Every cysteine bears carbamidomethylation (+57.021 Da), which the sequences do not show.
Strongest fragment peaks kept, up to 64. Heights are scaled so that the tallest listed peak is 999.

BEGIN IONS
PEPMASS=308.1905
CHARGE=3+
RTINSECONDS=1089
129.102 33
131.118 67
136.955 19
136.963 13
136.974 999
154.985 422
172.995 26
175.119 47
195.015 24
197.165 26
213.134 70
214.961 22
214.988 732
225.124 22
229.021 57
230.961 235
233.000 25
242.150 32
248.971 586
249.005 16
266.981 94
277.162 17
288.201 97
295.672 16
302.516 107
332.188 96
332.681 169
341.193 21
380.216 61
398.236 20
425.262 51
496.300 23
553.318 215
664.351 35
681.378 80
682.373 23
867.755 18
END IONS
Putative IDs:
* KLQGAHLR (0.99)
Modified residues: none
Calculated monoisotopic mass: 921.5508 Da
Precursor error: -1.3 ppm
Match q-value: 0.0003
From protein: Sodium-dependent proline transporter (SLC6A7, Q99884)
Residues: 3-10
Organism: Homo sapiens
Precursor neutral mass: 921.550 Da
Order not shown by the fragments: K1-L2
What each peak is:
- y1, 175.119
- y3²⁺, 213.134
- y5²⁺, 277.162
- y2, 288.201
- p-NH3³⁺, 302.516
- y6-NH3²⁺, 332.681
- y6²⁺, 341.193
- y3, 425.262
- y4, 496.300
- y5, 553.318
- y6-NH3, 664.351
- y6, 681.378

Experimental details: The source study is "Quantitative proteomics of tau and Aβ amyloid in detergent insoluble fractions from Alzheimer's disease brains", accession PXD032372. Source species: Homo sapiens. Recorded for this sample: material: frontal cortex; clinical group: Alzheimer's disease. The protease here was Lys-N. Fragmentation: HCD; instrument: Orbitrap Eclipse.